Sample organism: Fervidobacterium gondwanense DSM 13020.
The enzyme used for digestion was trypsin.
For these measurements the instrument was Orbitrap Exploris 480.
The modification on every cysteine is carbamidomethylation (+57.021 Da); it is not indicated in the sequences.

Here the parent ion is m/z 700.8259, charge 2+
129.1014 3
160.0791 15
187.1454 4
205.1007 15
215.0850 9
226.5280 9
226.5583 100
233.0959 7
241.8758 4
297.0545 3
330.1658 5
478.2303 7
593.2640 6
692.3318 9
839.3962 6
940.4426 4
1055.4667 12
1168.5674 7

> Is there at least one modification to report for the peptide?
Modifications to report: none.

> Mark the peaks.
478.2303 is y4; 593.2640 is y5 +D; 692.3318 is y6 +V; 839.3962 is y7 +F; 940.4426 is y8 +T; 1055.4667 is y9 +D; 1168.5674 is y10 +L; 233.0959 is b2 +MT; 129.1014 is y1-H2O; 215.0850 is b2-H2O; 205.1007 is a2; 330.1658 is int. TLD

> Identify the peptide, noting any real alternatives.
MTLDTFVDAMEK
ID confidence: very strong
Next best: none

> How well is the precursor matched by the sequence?
Against the calculated m/z of 700.8254, the error is +0.6 ppm.